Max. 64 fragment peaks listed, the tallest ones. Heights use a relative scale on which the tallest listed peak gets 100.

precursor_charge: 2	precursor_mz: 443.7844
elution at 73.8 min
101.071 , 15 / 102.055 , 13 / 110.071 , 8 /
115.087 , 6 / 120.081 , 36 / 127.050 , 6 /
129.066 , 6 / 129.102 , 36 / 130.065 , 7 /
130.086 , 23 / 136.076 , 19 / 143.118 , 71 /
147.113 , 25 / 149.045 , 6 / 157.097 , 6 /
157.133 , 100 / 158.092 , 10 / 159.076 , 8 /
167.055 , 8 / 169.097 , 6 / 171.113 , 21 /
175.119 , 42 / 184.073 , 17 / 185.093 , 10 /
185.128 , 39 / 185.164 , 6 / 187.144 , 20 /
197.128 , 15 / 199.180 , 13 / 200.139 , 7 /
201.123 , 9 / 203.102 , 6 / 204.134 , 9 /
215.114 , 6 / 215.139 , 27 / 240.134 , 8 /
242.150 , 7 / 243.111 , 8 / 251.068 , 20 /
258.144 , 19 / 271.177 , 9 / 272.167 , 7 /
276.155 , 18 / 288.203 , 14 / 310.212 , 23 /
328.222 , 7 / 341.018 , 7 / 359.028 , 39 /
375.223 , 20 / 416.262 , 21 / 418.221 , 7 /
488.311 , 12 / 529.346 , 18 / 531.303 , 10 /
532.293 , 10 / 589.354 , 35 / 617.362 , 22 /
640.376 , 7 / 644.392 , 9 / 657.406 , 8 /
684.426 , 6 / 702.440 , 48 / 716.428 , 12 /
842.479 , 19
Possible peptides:
- ALLTLVEK [very high, 99%]
Elemental formula: C41H75N9O12
Theoretical neutral mass: 885.5535 Da
Explained intensity: 38%
Bond coverage: 6 of 7
Protein's organism: Chlorella vulgaris
Order taken from the database: A1-L2
Annotated peaks: y1 at 147.113, y2 at 276.155, y3 at 375.223, y4 at 488.311, y5 at 589.354, y6 at 702.440, b2 at 185.128, y1-H2O at 129.102, y1-NH3 at 130.086, y2-H2O at 258.144, y6-H2O at 684.426, a2 at 157.133, internal-LLT-H2O at 310.212, internal-LLT at 328.222, imm(E) at 102.055

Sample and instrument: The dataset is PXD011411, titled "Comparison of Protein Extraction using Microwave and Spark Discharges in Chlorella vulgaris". Sample source (organism): Chlorella vulgaris. Protein digestion was performed with trypsin. Spectra were recorded on Q Exactive using HCD fragmentation.